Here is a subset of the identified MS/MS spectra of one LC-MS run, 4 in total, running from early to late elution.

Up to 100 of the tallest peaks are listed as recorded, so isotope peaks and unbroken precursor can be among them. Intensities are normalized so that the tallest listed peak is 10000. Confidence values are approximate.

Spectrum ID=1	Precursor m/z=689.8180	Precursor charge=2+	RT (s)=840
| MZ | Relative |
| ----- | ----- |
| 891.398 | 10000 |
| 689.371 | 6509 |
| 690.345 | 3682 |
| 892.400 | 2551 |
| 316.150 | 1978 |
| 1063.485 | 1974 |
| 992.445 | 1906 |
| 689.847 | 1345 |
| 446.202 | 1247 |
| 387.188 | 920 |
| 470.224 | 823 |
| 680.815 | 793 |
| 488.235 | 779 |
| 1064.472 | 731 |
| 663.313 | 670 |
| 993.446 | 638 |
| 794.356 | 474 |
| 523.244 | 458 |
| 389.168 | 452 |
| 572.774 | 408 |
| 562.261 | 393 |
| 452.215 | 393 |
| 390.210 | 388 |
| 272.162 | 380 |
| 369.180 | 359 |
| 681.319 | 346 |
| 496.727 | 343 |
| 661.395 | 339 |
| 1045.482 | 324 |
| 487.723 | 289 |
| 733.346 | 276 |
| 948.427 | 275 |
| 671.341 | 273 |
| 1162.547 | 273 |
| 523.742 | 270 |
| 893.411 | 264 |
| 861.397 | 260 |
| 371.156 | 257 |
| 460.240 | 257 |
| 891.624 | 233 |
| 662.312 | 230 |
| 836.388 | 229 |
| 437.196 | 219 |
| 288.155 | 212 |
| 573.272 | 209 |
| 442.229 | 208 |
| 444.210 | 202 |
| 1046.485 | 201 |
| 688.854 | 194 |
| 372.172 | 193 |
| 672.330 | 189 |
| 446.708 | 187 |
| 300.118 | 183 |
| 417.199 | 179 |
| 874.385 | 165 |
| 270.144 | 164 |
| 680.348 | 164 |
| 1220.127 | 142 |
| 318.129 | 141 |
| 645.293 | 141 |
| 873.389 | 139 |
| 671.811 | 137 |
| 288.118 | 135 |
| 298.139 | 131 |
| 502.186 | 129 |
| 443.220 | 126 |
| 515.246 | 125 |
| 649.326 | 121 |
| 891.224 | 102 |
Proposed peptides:
1) TDVATPMTGDSQR - 0.99
Explained intensity: 63%
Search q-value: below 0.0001
Precursor neutral mass: 1377.621 Da
Assignments: 270.14 (ATP internal), 272.16 (VAT internal), 288.16 (a3), 298.14 (b3-18), 316.15 (b3), 369.18 (b4-18), 387.19 (b4), 389.17 (y7-17^2), 390.21 (y3), 437.20 (y8-18^2), 446.20 (y8^2), 460.24 (a5), 470.22 (b5-18), 487.72 (y9-18^2), 488.24 (b5), 496.73 (y9^2), 523.24 (y10-18^2), 523.74 (y10-18^2 13C), 562.26 (y5), 572.77 (y11-18^2), 573.27 (y11-18^2 13C), 645.29 (y6-18), 663.31 (y6), 680.82 (precursor-18^2), 681.32 (precursor-18^2 13C), 794.36 (y7), 873.39 (y8-18), 891.40 (y8), 892.40 (y8 13C), 893.41 (y8 13C2), 992.45 (y9), 993.45 (y9 13C), 1045.48 (y10-18), 1046.49 (y10-18 13C), 1063.49 (y10), 1162.55 (y11)

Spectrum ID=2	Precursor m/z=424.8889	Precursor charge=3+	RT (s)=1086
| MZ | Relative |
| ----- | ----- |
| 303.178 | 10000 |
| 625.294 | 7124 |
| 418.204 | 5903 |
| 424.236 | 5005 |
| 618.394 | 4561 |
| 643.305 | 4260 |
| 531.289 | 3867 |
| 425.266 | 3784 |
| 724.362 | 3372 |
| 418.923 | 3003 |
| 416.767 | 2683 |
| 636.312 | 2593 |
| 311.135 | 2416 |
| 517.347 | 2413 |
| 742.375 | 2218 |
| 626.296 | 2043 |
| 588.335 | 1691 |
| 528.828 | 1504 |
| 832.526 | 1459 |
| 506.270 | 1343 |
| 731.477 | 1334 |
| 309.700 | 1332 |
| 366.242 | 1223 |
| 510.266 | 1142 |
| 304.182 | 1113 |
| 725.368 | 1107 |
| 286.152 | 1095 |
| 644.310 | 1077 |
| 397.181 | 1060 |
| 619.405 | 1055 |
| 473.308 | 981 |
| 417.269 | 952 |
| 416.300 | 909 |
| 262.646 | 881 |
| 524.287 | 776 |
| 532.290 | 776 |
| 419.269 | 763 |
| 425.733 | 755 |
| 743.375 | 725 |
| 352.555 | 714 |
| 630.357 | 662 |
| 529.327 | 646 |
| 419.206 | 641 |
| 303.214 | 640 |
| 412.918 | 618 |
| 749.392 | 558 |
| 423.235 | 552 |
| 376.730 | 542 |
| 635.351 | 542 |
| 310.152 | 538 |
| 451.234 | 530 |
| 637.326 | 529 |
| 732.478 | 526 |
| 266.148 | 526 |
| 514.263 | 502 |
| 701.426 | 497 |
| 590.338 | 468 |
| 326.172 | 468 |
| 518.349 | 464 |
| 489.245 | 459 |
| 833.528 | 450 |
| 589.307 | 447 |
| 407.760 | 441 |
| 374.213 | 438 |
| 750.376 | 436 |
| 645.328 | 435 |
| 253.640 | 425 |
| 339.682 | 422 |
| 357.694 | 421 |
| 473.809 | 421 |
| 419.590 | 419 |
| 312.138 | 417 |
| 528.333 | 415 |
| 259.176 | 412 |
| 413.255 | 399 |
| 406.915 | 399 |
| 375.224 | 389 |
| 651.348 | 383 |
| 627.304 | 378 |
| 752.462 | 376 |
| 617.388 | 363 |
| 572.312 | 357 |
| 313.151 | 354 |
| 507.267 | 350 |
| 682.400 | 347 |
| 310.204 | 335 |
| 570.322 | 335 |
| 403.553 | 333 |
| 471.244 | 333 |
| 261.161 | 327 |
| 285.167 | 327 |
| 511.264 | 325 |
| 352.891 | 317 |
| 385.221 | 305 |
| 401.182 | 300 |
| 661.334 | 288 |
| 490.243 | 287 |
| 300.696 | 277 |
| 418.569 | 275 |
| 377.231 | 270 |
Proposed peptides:
1) EERLDVLDQR - 0.99
Explained intensity: 44%
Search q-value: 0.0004
Precursor neutral mass: 1271.645 Da
Assignments: 266.15 (y4^2), 285.17 (y2-18), 286.15 (y2-17), 303.18 (y2), 304.18 (y2 13C), 313.15 (b5-18^2), 385.22 (RLD internal), 397.18 (b3-18), 401.18 (y3-17), 418.20 (y3), 419.21 (y3 13C), 510.27 (b4-18), 514.26 (y4-17), 531.29 (y4), 532.29 (y4 13C), 572.31 (y9^2), 625.29 (b5-18), 626.30 (b5-18 13C), 627.30 (b5-18 13C2), 630.36 (y5), 643.31 (b5), 644.31 (b5 13C), 724.36 (b6-18), 725.37 (b6-18 13C), 742.38 (b6), 743.38 (b6 13C)
Likely co-fragmented peptide: QAQITLTTIKR/3 at m/z 424.93, with 303.21 (y2), 416.30 (y3), 517.35 (y4), 618.39 (y5), 731.48 (y6), 832.53 (y7)

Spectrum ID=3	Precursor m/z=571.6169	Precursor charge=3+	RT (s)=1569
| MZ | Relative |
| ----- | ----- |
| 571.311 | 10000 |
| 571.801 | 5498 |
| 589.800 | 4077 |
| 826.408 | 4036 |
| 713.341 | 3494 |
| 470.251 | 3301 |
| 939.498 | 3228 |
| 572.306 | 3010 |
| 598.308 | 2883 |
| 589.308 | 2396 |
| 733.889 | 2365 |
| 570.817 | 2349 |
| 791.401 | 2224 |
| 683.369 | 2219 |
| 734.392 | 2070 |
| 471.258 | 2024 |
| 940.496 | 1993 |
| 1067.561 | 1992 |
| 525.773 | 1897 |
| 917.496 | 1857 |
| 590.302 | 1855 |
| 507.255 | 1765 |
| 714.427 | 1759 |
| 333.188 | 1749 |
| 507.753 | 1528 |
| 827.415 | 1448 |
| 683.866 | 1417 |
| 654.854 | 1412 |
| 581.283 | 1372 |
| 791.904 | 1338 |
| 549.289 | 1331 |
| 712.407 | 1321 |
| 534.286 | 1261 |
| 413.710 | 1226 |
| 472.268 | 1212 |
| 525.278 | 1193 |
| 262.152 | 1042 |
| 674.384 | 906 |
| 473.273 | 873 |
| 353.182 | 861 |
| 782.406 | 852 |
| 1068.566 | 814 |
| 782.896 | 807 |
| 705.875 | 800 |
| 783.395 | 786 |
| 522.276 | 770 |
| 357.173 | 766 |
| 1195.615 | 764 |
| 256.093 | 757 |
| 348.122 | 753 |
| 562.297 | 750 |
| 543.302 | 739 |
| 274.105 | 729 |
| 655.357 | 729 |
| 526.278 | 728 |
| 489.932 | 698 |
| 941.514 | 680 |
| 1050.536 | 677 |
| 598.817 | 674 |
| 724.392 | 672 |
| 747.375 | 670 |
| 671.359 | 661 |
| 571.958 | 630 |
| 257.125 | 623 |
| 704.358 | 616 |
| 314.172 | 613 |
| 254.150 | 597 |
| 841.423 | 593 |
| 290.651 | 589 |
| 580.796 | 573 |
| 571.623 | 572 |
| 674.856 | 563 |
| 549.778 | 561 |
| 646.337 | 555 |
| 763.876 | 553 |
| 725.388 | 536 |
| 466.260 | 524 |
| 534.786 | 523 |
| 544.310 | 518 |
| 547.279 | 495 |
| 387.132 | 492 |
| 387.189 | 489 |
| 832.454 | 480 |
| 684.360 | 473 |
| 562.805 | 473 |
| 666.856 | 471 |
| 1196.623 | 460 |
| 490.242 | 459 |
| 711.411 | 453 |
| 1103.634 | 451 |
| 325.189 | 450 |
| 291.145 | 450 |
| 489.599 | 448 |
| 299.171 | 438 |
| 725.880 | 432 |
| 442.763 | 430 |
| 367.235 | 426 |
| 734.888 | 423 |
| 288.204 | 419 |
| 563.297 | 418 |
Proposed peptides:
1) MDTGLQQLLDQHASR - 0.99
Explained intensity: 57%
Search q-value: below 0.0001
Precursor neutral mass: 1711.829 Da
Assignments: 256.09 (DTG-18 internal), 257.13 (QQ internal), 262.15 (y2), 274.11 (DTG internal), 290.65 (y5-18^2), 291.15 (y5-17^2), 299.17 (GLQ internal), 333.19 (y3), 348.12 (b3), 357.17 (y6^2), 387.13 (b4-18), 387.19 (DTGL internal), 413.71 (y7^2), 470.25 (y4), 471.26 (y4 13C), 489.60 (y13^3), 489.93 (y13^3 13C), 525.28 (y9-18^2), 525.77 (y9-17^2), 526.28 (y9-17^2 13C), 534.29 (y9^2), 534.79 (y9^2 13C), 581.28 (y5-17), 589.31 (y10-18^2), 589.80 (y10-17^2), 590.30 (y10-17^2 13C), 598.31 (y5), 646.34 (y11-17^2), 654.85 (y11^2), 655.36 (y11^2 13C), 674.86 (y12-17^2), 683.37 (y12^2), 683.87 (y12^2 13C), 713.34 (y6), 733.89 (y13^2), 734.39 (y13^2 13C), 734.89 (y13^2 13C2), 782.41 (y14-18^2), 782.90 (y14-17^2), 783.40 (y14-17^2 13C), 791.40 (y14^2), 791.90 (y14^2 13C), 826.41 (y7), 827.42 (y7 13C), 939.50 (y8), 940.50 (y8 13C), 1050.54 (y9-17), 1067.56 (y9), 1068.57 (y9 13C), 1195.62 (y10), 1196.62 (y10 13C)

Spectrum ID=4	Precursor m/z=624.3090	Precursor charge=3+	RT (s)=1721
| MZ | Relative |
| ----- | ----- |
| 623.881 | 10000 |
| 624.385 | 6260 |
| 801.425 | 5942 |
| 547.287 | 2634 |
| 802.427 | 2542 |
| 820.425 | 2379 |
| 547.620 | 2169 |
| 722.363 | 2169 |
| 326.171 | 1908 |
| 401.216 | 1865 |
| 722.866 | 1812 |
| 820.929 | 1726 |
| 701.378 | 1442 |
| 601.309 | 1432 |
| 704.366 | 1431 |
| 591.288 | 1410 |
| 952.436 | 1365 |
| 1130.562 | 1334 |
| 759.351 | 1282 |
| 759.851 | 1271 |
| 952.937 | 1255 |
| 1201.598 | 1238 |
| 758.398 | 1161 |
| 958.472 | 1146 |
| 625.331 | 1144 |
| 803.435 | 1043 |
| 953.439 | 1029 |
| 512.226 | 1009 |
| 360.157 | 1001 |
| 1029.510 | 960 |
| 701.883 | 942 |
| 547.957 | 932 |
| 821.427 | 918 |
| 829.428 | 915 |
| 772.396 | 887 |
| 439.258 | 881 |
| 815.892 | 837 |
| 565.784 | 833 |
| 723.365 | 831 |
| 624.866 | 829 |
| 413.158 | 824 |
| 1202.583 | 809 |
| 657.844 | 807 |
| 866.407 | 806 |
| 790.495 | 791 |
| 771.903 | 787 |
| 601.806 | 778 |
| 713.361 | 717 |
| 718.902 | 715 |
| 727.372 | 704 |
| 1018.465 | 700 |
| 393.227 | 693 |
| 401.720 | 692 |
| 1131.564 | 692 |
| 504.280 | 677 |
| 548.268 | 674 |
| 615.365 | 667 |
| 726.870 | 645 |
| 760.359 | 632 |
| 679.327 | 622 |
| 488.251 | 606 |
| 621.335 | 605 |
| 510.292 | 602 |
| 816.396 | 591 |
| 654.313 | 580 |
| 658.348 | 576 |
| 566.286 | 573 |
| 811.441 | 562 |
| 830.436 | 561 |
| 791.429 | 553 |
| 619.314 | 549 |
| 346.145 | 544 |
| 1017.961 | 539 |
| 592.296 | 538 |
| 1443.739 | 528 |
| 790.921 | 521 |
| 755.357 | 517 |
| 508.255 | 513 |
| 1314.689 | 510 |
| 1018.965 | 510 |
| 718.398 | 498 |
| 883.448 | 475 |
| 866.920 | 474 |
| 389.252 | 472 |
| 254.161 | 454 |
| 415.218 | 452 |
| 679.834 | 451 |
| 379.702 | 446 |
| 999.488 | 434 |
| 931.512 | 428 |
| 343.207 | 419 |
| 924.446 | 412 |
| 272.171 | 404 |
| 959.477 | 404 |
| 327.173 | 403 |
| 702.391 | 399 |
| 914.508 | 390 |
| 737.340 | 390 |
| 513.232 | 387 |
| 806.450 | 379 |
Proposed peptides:
1) C[+57.0215]APVELATAEAHLDFAR - 0.99
Explained intensity: 36%
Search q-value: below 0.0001
Precursor neutral mass: 1869.905 Da
Assignments: 326.17 (PVE internal), 327.17 (PVE internal 13C), 379.70 (y6^2), 393.23 (y3), 415.22 (y7^2), 439.26 (PVEL internal), 508.26 (y4), 510.29 (PVELA internal), 547.29 (y15^3), 547.62 (y15^3 13C), 547.96 (y15^3 13C2), 565.78 (y10^2), 566.29 (y10^2 13C), 601.31 (y11^2), 601.81 (y11^2 13C), 621.34 (y5), 657.84 (y12^2), 658.35 (y12^2 13C), 713.36 (y13-18^2), 722.36 (y13^2), 722.87 (y13^2 13C), 723.37 (y13^2 13C2), 758.40 (y6), 771.90 (y14^2), 820.43 (y15^2), 820.93 (y15^2 13C), 821.43 (y15^2 13C2), 829.43 (y7), 830.44 (y7 13C), 958.47 (y8), 959.48 (y8 13C), 1029.51 (y9), 1130.56 (y10), 1131.56 (y10 13C), 1201.60 (y11), 1314.69 (y12), 1443.74 (y13)
Likely co-fragmented peptide: SMGHVAATKPLPFDKIPLTWER/4 at m/z 624.34, with 413.16 (b4), 512.23 (b5), 591.29 (y4), 801.43 (y6), 883.45 (b9), 914.51 (y7)

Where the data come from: The specimen is from Myxococcus xanthus DK 1622. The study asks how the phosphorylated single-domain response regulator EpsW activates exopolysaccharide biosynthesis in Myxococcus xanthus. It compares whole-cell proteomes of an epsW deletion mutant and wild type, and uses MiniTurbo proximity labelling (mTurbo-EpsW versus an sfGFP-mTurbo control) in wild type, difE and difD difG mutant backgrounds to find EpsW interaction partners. Sample details: strain: DK1622 background; material: cells. The proteins were cleaved with trypsin. Fragmentation was carried out by HCD, with Orbitrap Exploris 480 as the instrument.